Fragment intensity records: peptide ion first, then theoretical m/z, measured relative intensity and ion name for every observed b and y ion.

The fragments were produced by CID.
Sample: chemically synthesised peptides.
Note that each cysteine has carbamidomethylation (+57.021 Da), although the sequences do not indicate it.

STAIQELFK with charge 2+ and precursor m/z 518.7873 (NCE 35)
[189.09, 0.16] b2
[260.12, 0.13] b3
[294.18, 0.24] y2
[373.21, 0.18] b4
[389.23, 0.01] y6++
[407.27, 0.07] y3
[424.75, 0.21] y7++
[475.27, 0.07] y8++
[501.27, 0.16] b5
[536.31, 0.22] y4
[630.31, 0.03] b6
[664.37, 0.81] y5
[743.39, 0.12] b7
[777.45, 0.49] y6
[848.49, 1.00] y7
[890.46, 0.10] b8

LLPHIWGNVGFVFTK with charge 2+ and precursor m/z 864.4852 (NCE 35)
[395.23, 0.02] y3
[461.29, 0.02] b4
[494.30, 0.02] y4
[574.37, 0.06] b5
[698.39, 0.03] y6
[702.87, 0.03] y12++
[751.40, 1.00] y13++
[760.45, 0.05] b6
[797.46, 0.21] y7
[807.94, 0.03] y14++
[817.47, 0.01] b7
[911.50, 0.02] y8
[968.52, 0.07] y9
[1030.58, 0.02] b9
[1087.60, 0.01] b10
[1154.60, 0.18] y10
[1234.67, 0.02] b11
[1267.68, 0.07] y11
[1333.74, 0.03] b12
[1501.80, 0.01] y13

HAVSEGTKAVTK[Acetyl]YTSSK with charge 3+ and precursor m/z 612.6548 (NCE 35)
[209.10, 0.16] b2
[234.14, 0.03] y2
[291.14, 0.02] b6++
[308.17, 0.07] b3
[321.18, 0.05] y3
[341.66, 0.02] b7++
[378.20, 0.01] y6++
[395.20, 0.02] b4
[405.71, 0.02] b8++
[422.22, 0.06] y4
[428.72, 0.04] y7++
[441.23, 0.10] b9++
[478.26, 0.02] y8++
[490.76, 0.12] b10++
[513.78, 0.07] y9++
[524.25, 0.08] b5
[541.29, 0.03] b11++
[577.82, 0.08] y10++
[581.27, 0.06] b6
[585.29, 0.14] y5
[626.34, 0.02] b12++
[628.35, 0.01] y11++
[656.86, 0.25] y12++
[682.32, 0.15] b7
[707.87, 0.02] b13++
[721.38, 0.04] y13++
[755.39, 0.13] y6
[758.39, 0.04] b14++
[764.90, 0.21] y14++
[801.91, 0.02] b15++
[810.41, 0.10] b8
[814.43, 1.00] y15++
[845.43, 0.03] b16++
[849.95, 0.52] y16++
[856.44, 0.35] y7
[881.45, 0.04] b9
[955.51, 0.22] y8
[980.52, 0.02] b10
[1026.55, 0.23] y9
[1154.64, 0.01] y10

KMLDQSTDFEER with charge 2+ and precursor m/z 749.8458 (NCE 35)
[260.14, 0.04] b2
[304.16, 0.29] y2
[373.23, 0.09] b3
[433.20, 0.06] y3
[442.19, 0.03] y7++
[460.21, 0.01] b8++
[488.25, 0.62] b4
[506.22, 0.03] y8++
[563.74, 0.02] y9++
[580.27, 0.79] y4
[598.27, 0.03] b10++
[616.31, 0.07] b5
[620.28, 0.02] y10++
[685.80, 0.21] y11++
[695.30, 0.14] y5
[703.34, 0.06] b6
[796.35, 0.23] y6
[804.39, 0.05] b7
[883.38, 0.57] y7
[919.42, 0.55] b8
[1011.44, 1.00] y8
[1066.49, 0.05] b9
[1126.46, 0.57] y9
[1195.53, 0.28] b10
[1239.55, 0.60] y10
[1324.57, 0.10] b11
[1370.59, 0.40] y11

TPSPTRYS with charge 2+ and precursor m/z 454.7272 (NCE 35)
[199.11, 0.61] b2
[269.11, 0.05] y2
[286.14, 0.16] b3
[312.16, 0.21] y5++
[320.67, 0.02] b6++
[355.68, 1.00] y6++
[383.19, 0.01] b4
[402.21, 0.15] b7++
[404.20, 0.95] y7++
[425.21, 0.04] y3
[526.26, 0.13] y4
[623.31, 0.84] y5
[640.34, 0.04] b6
[710.35, 0.78] y6
[803.40, 0.02] b7
[807.40, 0.02] y7

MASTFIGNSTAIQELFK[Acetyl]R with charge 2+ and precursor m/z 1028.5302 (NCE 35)
[345.22, 0.13] y2
[391.16, 0.02] b4
[492.29, 0.28] y3
[538.23, 0.07] b5
[574.33, 0.02] y9++
[605.38, 0.16] y4
[617.84, 0.02] y10++
[651.32, 0.14] b6
[674.86, 0.03] y11++
[703.38, 0.16] y12++
[708.34, 0.05] b7
[734.42, 0.31] y5
[759.92, 0.04] y13++
[822.38, 0.10] b8
[833.45, 0.16] y14++
[862.48, 0.62] y6
[883.98, 0.05] y15++
[909.41, 0.13] b9
[927.49, 0.19] y16++
[941.47, 0.02] b17++
[963.01, 0.14] y17++
[975.56, 0.57] y7
[1010.46, 0.65] b10
[1046.60, 0.44] y8
[1081.50, 0.07] b11
[1147.65, 0.27] y9
[1194.58, 0.18] b12
[1234.68, 0.34] y10
[1322.64, 0.08] b13
[1348.72, 0.22] y11
[1405.74, 1.00] y12
[1451.68, 0.05] b14
[1518.83, 0.29] y13
[1564.77, 0.12] b15
[1665.90, 0.07] y14
[1711.84, 0.07] b16
[1881.94, 0.05] b17

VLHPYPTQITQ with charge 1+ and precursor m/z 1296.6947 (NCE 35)
[489.27, 0.05] y4
[610.33, 0.22] b5
[687.37, 0.63] y6
[808.44, 0.05] b7
[850.43, 0.15] y7
[936.49, 0.15] b8
[947.48, 1.00] y8
[1049.58, 0.20] b9
[1084.54, 0.17] y9
[1150.63, 0.07] b10

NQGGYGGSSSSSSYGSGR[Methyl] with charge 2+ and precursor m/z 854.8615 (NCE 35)
[243.11, 0.02] b2
[246.16, 0.02] y2
[300.13, 0.01] b3
[333.19, 0.02] y3
[357.15, 0.05] b4
[390.21, 0.25] y4
[451.20, 0.03] y9++
[494.72, 0.01] y10++
[520.22, 0.13] b5
[553.27, 0.25] y5
[566.75, 0.02] y12++
[577.24, 0.06] b6
[595.26, 0.02] y13++
[634.26, 0.06] b7
[640.30, 0.26] y6
[676.79, 0.10] y14++
[705.30, 0.09] y15++
[721.29, 0.09] b8
[727.34, 0.41] y7
[733.81, 0.46] y16++
[797.84, 0.25] y17++
[808.32, 0.06] b9
[814.37, 0.45] y8
[895.35, 0.06] b10
[901.40, 0.45] y9
[982.39, 0.05] b11
[988.43, 0.45] y10
[1069.42, 0.05] b12
[1075.47, 0.33] y11
[1132.49, 0.45] y12
[1156.45, 0.07] b13
[1189.51, 1.00] y13
[1319.51, 0.09] b14
[1352.57, 0.21] y14
[1376.53, 0.02] b15
[1409.59, 0.20] y15
[1463.57, 0.06] b16
[1466.61, 0.67] y16
[1520.59, 0.01] b17

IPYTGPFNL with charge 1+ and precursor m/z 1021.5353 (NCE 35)
[374.21, 0.03] b3
[393.21, 0.02] y3
[475.26, 0.07] b4
[490.27, 0.37] y4
[532.28, 0.14] b5
[547.29, 0.39] y5
[629.33, 0.02] b6
[648.34, 0.70] y6
[776.40, 0.23] b7
[811.40, 0.31] y7
[890.44, 0.84] b8
[908.45, 1.00] y8

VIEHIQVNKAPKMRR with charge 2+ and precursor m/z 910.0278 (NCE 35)
[479.26, 0.13] b4
[531.31, 0.04] b9++
[592.35, 0.17] b5
[614.36, 0.02] y10++
[670.90, 0.15] y11++
[687.41, 0.09] y5
[720.40, 0.14] b6
[739.43, 1.00] y12++
[758.45, 0.06] y6
[803.95, 0.13] y13++
[819.47, 0.12] b7
[822.97, 0.17] b14++
[860.49, 0.09] y14++
[886.54, 0.05] y7
[933.52, 0.05] b8
[1000.58, 0.05] y8
[1061.61, 0.07] b9
[1099.65, 0.05] y9
[1132.65, 0.07] b10
[1227.71, 0.06] y10
[1340.79, 0.03] y11
[1357.80, 0.01] b12
[1488.84, 0.02] b13
[1644.94, 0.28] b14

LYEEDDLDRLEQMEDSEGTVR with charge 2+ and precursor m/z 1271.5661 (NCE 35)
[432.26, 0.16] y4
[561.30, 0.03] y5
[631.80, 0.05] b10++
[648.33, 1.00] y6
[650.27, 0.02] b5
[763.36, 0.15] y7
[765.29, 0.03] b6
[775.37, 0.74] y13++
[825.87, 0.03] b13++
[832.88, 0.03] y14++
[878.38, 0.02] b7
[889.42, 0.88] y15++
[890.39, 0.03] b14++
[892.40, 0.08] y8
[946.94, 0.76] y16++
[947.90, 0.03] b15++
[993.40, 0.08] b8
[1004.45, 0.21] y17++
[1023.44, 0.12] y9
[1068.97, 0.19] y18++
[1133.49, 0.20] y19++
[1134.98, 0.07] b19++
[1149.51, 0.13] b9
[1151.50, 0.24] y10
[1184.51, 0.03] b20++
[1215.02, 0.07] y20++
[1262.59, 0.16] b10
[1280.54, 0.04] y11
[1391.63, 0.30] b11
[1393.63, 0.17] y12
[1519.69, 0.07] b12
[1549.73, 0.08] y13
[1650.73, 0.08] b13
[1664.75, 0.02] y14
[1779.77, 0.16] b14
[1892.87, 0.02] y16
[1894.80, 0.78] b15
[1981.83, 0.02] b16

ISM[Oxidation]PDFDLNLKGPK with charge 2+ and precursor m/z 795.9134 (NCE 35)
[244.17, 0.02] y2
[301.19, 0.12] y3
[348.16, 0.05] b3
[429.28, 0.05] y4
[445.21, 0.01] b4
[516.30, 0.03] y9++
[542.37, 0.05] y5
[560.24, 0.06] b5
[573.81, 0.07] y10++
[622.34, 0.42] y11++
[645.82, 0.01] b11++
[656.41, 0.08] y6
[674.33, 0.02] b12++
[695.86, 0.68] y12++
[707.31, 0.14] b6
[722.86, 0.03] b13++
[739.37, 0.35] y13++
[769.49, 0.23] y7
[822.33, 0.07] b7
[884.52, 0.14] y8
[935.42, 0.02] b8
[1031.59, 0.24] y9
[1049.46, 0.01] b9
[1146.62, 0.03] y10
[1162.54, 0.04] b10
[1243.67, 1.00] y11
[1290.64, 0.05] b11
[1347.66, 0.02] b12